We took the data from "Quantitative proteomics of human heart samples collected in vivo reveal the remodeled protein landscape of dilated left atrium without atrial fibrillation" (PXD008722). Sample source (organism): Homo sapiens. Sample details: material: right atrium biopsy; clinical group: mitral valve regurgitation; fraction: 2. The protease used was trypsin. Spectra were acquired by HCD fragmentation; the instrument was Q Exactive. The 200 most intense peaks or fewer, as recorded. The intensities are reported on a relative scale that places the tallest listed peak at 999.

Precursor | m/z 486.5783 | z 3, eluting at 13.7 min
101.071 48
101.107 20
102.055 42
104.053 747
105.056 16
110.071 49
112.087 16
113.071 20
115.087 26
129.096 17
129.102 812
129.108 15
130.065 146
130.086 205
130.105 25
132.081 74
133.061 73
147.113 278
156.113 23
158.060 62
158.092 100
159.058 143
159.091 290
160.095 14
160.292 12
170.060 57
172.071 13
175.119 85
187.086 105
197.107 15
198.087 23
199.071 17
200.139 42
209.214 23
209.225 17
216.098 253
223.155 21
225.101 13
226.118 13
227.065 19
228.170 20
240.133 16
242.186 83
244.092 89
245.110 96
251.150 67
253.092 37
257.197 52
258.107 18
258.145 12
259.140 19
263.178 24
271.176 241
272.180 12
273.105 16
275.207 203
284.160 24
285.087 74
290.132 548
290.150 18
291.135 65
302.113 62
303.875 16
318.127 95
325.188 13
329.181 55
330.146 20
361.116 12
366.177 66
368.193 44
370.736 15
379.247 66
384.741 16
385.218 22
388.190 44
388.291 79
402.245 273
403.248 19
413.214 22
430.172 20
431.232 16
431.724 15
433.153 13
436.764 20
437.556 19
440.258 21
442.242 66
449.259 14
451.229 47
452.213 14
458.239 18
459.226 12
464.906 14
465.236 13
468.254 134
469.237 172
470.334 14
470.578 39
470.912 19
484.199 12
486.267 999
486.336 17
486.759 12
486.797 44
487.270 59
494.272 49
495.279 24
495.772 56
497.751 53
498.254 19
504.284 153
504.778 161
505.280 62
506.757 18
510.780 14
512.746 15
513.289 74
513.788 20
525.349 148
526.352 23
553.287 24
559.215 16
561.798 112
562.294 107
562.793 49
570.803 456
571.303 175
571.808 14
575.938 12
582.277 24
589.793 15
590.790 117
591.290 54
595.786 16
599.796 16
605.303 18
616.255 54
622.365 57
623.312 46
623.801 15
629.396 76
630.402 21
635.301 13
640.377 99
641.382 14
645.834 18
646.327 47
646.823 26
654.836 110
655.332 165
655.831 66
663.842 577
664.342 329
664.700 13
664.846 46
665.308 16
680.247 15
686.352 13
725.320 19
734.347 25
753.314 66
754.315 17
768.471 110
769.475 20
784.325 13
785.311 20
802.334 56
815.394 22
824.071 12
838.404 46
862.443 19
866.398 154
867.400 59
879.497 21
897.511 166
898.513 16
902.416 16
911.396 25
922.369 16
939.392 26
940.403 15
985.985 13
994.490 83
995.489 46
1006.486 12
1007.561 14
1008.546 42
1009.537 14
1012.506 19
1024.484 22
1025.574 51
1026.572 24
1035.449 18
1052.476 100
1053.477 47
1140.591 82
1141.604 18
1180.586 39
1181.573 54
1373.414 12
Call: MWDQEKDHLKK
Probability: 0.99
Molecular formula: C64H100N18O19S
Theoretical neutral mass: 1456.7133 Da
Share of listed intensity explained: 56%
Bond coverage: 10 of 10
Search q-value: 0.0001
Source protein: NADPH-dependent 3-demethoxyubiquinone 3-hydroxylase, mitochondrial (COQ7, Q99807)
Residues: 86-96
Measured neutral mass: 1456.713 Da
Order not shown by the fragments: none
Fragment ions: 101.071 (imm Q), 101.107 (imm K), 102.055 (imm E), 104.053 (imm M), 105.056 (imm M iso1), 110.071 (imm H), 129.102 (y1-H2O), 130.086 (y1-NH3), 147.113 (y1), 159.091 (imm W), 160.095 (imm W iso1), 216.098 (int. DQ-CO), 223.155 (int. HL-CO), 240.133 (int. EK-H2O), 242.186 (int. LK), 244.092 (int. DQ), 251.150 (int. HL), 253.092 (int. DH), 257.197 (y2-H2O), 258.107 (int. QE), 258.145 (int. EK), 263.178 (y4++), 275.207 (y2), 290.132 (a2), 291.135 (a2 iso1), 302.113 (int. WD), 318.127 (b2), 366.177 (int. DHL), 379.247 (int. HLK), 384.741 (y6++), 388.291 (y3), 430.172 (int. WDQ), 433.153 (b3), 440.258 (y7-H2O++), 449.259 (y7++), 494.272 (int. KDHL), 495.279 (int. KDHL iso1), 504.284 (y8-H2O++), 504.778 (y8-NH3++), 505.280 (y8-NH3++ iso1), 513.289 (y8++), 513.788 (y8++ iso1), 525.349 (y4), 526.352 (y4 iso1), 559.215 (int. WDQE), 561.798 (y9-H2O++), 570.803 (y9++), 571.303 (y9++ iso1), 571.808 (y9++ iso2), 622.365 (y5-H2O), 640.377 (y5), 641.382 (y5 iso1), 654.836 (y10-H2O++), 655.332 (y10-NH3++), 655.831 (y10-NH3++ iso1), 663.842 (y10++), 664.342 (y10++ iso1), 664.846 (y10++ iso2), 768.471 (y6), 769.475 (y6 iso1), 879.497 (y7-H2O), 897.511 (y7), 898.513 (y7 iso1), 1007.561 (y8-H2O), 1008.546 (y8-NH3), 1025.574 (y8), 1026.572 (y8 iso1), 1140.591 (y9), 1141.604 (y9 iso1)